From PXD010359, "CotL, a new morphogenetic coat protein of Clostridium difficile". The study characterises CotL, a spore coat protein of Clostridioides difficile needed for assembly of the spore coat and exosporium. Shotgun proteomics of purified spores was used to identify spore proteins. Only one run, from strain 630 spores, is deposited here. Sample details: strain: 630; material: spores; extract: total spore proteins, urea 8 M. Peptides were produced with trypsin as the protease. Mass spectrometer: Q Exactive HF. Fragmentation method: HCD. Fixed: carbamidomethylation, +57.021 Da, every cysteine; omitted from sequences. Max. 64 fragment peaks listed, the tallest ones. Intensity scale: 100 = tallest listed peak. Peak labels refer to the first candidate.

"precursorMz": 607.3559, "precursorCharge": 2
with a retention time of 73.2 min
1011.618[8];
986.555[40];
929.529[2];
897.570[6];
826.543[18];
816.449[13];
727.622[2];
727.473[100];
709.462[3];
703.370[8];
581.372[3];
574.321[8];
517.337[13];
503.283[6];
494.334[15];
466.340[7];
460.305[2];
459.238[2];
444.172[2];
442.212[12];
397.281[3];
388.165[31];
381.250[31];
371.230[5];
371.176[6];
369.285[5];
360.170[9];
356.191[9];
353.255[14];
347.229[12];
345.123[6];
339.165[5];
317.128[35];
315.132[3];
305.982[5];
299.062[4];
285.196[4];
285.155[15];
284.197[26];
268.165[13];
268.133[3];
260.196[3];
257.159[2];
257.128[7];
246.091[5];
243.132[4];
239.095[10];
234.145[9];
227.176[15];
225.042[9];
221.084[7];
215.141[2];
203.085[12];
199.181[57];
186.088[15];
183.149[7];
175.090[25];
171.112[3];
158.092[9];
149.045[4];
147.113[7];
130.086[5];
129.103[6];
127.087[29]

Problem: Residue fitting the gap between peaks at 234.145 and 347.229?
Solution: The separation is 113.084, consistent with leucine or isoleucine (L/I) at residue mass 113.084.

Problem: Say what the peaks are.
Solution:
147.113 y1
234.145 y2
347.229 y3
517.337 y5
727.473 y7
826.543 y8
897.570 y9
1011.618 y10
203.085 b2
317.128 b3
388.165 b4
129.103 y1-18
130.086 y1-17
709.462 y7-18
175.090 a2
360.170 a4
268.165 AVP internal
284.197 IGL internal
285.155 NAV internal
371.230 GLIS internal
381.250 AVPI internal
397.281 IGLI internal
494.334 PIGLI internal

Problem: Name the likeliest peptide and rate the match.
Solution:
1) AMNAVPIGLISK | 0.90